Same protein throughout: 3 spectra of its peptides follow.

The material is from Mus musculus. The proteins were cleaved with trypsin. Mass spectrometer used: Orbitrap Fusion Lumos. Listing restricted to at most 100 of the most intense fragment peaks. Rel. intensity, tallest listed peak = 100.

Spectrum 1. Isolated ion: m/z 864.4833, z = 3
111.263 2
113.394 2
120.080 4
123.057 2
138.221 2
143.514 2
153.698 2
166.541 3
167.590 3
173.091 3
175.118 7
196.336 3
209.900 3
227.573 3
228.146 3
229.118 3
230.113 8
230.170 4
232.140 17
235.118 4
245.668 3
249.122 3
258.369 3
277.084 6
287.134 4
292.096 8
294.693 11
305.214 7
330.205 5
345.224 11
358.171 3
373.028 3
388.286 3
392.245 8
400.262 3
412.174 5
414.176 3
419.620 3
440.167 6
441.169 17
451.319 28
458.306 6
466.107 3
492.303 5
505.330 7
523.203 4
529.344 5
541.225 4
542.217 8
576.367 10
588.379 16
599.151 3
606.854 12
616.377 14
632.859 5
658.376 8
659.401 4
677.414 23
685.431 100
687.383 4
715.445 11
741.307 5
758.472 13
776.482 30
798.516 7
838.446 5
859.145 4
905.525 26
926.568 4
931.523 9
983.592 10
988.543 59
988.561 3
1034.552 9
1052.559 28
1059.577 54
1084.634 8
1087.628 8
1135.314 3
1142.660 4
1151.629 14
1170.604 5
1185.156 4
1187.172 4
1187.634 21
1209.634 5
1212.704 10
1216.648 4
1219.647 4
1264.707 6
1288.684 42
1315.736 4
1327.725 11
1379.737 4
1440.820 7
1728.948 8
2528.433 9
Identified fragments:
int. AT 173.091
int. VE 229.118
int. GAT 230.113
int. PH 235.118
int. EM[Oxidation] 277.084
int. TGQ 287.134
y2++ 294.693
tag ion 305.214
int. ATGQ 358.171
b1 392.245
y1 451.319
y6++ 492.303
b2 505.330
b3 576.367
y2 588.379
y9++ 606.854
b4-H2O 659.401
b4 677.414
y3 685.431
b5-H2O 758.472
b5 776.482
y4 798.516
b6 905.525
y5 926.568
y6 983.592
b7-CH4SO 988.561
b7-H2O 1034.552
b7 1052.559
y7 1084.634
b8-CH4SO 1087.628
b8 1151.629
y9 1212.704
b9 1264.707
b10-CH4SO 1315.736
y10 1327.725
b10 1379.737
y11 1440.820
Possible identities:
  [TMTpro]-SIATVEM[Oxidation]VIDGATGQLPHK[TMTpro], very strong

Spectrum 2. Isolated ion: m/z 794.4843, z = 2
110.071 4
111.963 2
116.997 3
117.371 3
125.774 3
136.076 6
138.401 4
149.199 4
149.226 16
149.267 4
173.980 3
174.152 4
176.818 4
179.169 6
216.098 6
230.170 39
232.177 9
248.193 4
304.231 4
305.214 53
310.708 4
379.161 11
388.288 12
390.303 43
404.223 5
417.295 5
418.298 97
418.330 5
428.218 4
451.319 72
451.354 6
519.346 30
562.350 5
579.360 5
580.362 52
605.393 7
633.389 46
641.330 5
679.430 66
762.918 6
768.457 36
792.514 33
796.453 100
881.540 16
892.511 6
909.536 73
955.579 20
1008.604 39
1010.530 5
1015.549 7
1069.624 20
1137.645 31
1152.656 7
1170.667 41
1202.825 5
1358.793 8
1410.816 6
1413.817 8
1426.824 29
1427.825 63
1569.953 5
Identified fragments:
imm Y 136.076
int. TN 216.098
tag ion 305.214
int. TNY 379.161
a1 390.303
b1 418.298
y1 451.319
b2 519.346
y2-H2O 562.350
y2 580.362
a3 605.393
b3 633.389
y3 679.430
a4 768.457
y4 792.514
b4 796.453
a5 881.540
b5-NH3 892.511
b5 909.536
y5 955.579
b6 1008.604
y6 1069.624
b7 1137.645
y7-H2O 1152.656
y7 1170.667
Possible identities:
  [TMTpro]-ITNYIVEK[TMTpro], very strong

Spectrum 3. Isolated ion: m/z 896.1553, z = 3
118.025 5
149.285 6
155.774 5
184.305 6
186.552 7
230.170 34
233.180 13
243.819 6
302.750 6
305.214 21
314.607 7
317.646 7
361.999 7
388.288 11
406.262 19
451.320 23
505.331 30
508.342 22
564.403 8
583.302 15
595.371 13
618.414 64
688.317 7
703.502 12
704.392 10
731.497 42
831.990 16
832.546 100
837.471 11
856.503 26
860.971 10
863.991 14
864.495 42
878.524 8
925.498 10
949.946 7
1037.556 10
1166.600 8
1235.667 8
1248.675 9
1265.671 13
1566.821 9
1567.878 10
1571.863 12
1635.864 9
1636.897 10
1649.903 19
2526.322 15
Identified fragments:
tag ion 305.214
y1 451.320
y2 508.342
b2 583.302
y3 595.371
b7++ 704.392
y5 837.471
b10++ 860.971
b11++ 925.498
y7 1037.556
y8 1166.600
b9 1649.903
Possible identities:
  [TMTpro]-YDAGK[TMTpro]YTIEAENQSGK[TMTpro], very strong

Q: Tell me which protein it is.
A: Titin (Ttn, A2ASS6).